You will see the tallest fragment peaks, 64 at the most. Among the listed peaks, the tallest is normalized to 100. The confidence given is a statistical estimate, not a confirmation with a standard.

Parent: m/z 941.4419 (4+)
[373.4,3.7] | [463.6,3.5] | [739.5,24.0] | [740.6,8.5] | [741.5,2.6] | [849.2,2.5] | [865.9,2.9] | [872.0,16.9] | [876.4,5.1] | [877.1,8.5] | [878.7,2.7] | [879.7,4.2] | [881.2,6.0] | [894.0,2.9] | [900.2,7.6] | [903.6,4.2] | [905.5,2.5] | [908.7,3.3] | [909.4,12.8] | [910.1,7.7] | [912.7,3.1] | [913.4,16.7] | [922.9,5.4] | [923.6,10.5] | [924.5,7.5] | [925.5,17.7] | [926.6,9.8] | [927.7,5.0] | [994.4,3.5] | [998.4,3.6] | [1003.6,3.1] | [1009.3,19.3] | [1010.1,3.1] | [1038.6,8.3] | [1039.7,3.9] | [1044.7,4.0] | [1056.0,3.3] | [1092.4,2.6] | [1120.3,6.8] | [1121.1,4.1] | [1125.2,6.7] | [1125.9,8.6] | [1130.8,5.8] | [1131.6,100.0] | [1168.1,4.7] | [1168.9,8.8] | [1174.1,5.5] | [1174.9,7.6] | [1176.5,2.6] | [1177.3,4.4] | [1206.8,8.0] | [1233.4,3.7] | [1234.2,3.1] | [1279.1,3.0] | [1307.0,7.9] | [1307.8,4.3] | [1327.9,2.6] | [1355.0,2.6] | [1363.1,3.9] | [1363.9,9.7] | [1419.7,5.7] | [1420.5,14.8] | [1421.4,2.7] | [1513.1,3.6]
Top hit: DKEPYSTYTYHSPRPGDDSTQEGILWPVHC[Carbamidomethyl]VK
Certainty: fairly high
PTMs: carbamidomethylation on C30; Monoisotopic mass: 3761.7420 Da; Bonds covered: 4 of 31; Source protein: Nicotinamidase (PNC1, P53184); Protein's organism: Saccharomyces cerevisiae; Precursor neutral mass: 3761.738 Da; Residues the ladder does not order: D1-E3, P4-I24, P27-K32
Fragment assignments: 739.5 -> y6+, 925.5 -> y7+, 1038.6 -> y8+, 373.4 -> b3+, 1363.1 -> b24++, 909.4 -> b24+++, 1419.7 -> b25++, 740.6 -> y6+ M+1, 926.6 -> y7+ M+1, 1039.7 -> y8+ M+1

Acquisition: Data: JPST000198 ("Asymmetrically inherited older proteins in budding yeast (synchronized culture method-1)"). Source organism: Saccharomyces cerevisiae. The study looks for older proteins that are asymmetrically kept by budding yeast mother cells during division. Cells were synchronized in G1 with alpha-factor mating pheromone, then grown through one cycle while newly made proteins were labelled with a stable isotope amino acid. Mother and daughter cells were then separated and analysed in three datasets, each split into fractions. Recorded for this sample: material: mother cells; treatment: alpha-factor synchronization; time: one cell cycle after G1 release; fraction: fraction 9. Cleaved with trypsin. Instrument of acquisition: LTQ Orbitrap. Fragment tolerance: 0.5 m/z.